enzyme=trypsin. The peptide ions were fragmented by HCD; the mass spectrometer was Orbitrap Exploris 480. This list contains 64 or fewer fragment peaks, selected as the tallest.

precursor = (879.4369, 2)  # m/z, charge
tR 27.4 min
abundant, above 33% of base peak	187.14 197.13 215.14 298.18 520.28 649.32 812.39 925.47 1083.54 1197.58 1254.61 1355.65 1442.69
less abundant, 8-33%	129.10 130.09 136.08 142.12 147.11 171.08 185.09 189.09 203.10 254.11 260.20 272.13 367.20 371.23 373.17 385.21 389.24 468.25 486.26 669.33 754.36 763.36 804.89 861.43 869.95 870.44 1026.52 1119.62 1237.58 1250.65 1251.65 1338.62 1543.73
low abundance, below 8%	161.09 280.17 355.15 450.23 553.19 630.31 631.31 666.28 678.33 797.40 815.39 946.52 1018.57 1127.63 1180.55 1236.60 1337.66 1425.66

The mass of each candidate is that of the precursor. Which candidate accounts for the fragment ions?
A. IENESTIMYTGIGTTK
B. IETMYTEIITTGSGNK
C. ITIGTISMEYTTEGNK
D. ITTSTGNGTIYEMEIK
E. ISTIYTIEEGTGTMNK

Candidate D, ITTSTGNGTIYEMEIK. b and y ions matched in the spectrum: 1 for A, 1 for B, 5 for C, 16 for D and 2 for E.

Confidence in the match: almost certain, 99%
Labelled peaks: 1254.61 (y11) | 812.39 (y6) | 1083.54 (y9) | 1355.65 (y12) | 1442.69 (y13) | 298.18 (b3-H2O) | 215.14 (b2) | 925.47 (y7) | 187.14 (a2) | 520.28 (y4) | 1197.58 (y10) | 197.13 (b2-H2O) | 649.32 (y5) | 1543.73 (y14) | 1026.52 (y8) | 260.20 (y2) | 147.11 (y1) | 129.10 (y1-H2O) | 389.24 (y3) | 385.21 (b4-H2O) | 171.08 (int TS-H2O) | 669.33 (y12-H2O++) | 185.09 (int TT-H2O) | 1237.58 (y11-NH3) | 486.26 (b5-H2O) | 203.10 (int TT) | 130.09 (y1-NH3) | 763.36 (y14-H2O++) | 189.09 (int TS) | 136.08 (Y immonium) | 371.23 (y3-H2O) | 1338.62 (y12-NH3) | 815.39 (b9-H2O) | 1236.60 (y11-H2O) | 678.33 (y12++) | 1425.66 (y13-NH3) | 553.19 (int YEME) | 1180.55 (y10-NH3) | 631.31 (y5-H2O) | 161.09 (int TS-CO)